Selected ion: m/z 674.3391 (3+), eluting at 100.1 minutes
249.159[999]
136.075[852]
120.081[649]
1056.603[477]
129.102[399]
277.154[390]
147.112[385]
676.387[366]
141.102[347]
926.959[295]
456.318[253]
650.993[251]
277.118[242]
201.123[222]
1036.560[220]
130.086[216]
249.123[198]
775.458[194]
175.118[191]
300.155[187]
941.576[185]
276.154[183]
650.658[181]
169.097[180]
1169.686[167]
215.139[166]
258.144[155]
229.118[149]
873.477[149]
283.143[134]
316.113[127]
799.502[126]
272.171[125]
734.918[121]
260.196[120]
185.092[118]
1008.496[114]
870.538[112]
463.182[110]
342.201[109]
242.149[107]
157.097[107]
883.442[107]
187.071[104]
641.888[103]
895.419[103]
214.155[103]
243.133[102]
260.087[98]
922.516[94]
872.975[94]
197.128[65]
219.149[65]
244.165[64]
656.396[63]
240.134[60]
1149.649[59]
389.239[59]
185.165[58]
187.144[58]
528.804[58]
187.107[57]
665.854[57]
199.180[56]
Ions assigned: 147.112 y1, 276.154 y2, 389.239 y3, 676.387 y6, 775.458 y7, 922.516 y8, 1036.560 y9, 1149.649 y10, 883.442 y15^2+, 926.959 y16^2+, 650.658 y17^3+, 169.097 b2, 129.102 y1-18, 130.086 y1-17, 258.144 y2-18, 141.102 a2, 120.081 imm. F, 650.993 y17^3+ 13C
Proposed peptides:
  APSDEDEKINFVSSLIEK: confident, 99%
Mods: none; Calculated mass: 2020.0001 Da; Mass error: -2.3 ppm; Intensity explained: 36%; From protein: Protein ABHD14A (Abhd14a, A0A2B4SB02); Residues: 142-159; Measured neutral mass: 2019.995 Da; Order not fixed by the main ion series: D4-K8, S13-L15

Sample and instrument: For digestion, trypsin was used. Measured on Q Exactive HF.